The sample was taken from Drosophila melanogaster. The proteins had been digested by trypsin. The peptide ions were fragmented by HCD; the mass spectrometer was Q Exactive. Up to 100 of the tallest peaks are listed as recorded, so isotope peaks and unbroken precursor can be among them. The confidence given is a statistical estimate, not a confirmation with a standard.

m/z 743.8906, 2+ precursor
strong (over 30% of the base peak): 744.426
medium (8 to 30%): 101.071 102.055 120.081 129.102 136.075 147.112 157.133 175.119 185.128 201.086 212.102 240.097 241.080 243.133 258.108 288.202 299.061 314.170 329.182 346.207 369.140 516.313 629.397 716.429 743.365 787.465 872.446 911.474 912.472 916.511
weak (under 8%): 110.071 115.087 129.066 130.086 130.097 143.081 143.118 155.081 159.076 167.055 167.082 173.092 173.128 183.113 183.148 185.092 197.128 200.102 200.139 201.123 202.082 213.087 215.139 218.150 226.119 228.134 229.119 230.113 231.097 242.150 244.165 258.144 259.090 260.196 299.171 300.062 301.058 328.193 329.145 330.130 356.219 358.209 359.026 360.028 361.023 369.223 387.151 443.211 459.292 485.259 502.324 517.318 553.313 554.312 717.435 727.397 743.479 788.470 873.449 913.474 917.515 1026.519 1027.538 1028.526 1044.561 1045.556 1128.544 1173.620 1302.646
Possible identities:
* LAEEQEASIGIQAK [0.99]
Modified residues: none; Intensity explained: 41%; Bond coverage: 12 of 13; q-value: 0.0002; Protein match: Aluminum tubes, isoform G (alt, Q960Y8); Residues: 360-373; Taxon: Drosophila melanogaster; Measured neutral mass: 1485.767 Da; Peptide ends: one end was not made by the enzyme
Peak annotations: 101.071 imm Q; 102.055 imm E; 129.102 y1-H2O; 130.086 y1-NH3; 147.112 y1; 157.133 a2; 185.128 b2; 200.139 y2-H2O; 201.123 y2-NH3; 218.150 y2; 258.144 internal SIG; 299.171 internal GIQ; 314.170 b3; 329.145 internal QEA; 329.182 y3-NH3; 330.130 internal AEE; 346.207 y3; 369.140 internal EEQ-H2O; 387.151 internal EEQ; 443.211 b4; 459.292 y4; 516.313 y5; 517.318 y5 iso1; 629.397 y6; 716.429 y7; 717.435 y7 iso1; 787.465 y8; 788.470 y8 iso1; 916.511 y9; 917.515 y9 iso1; 1027.538 y10-NH3; 1044.561 y10; 1045.556 y10 iso1; 1302.646 y12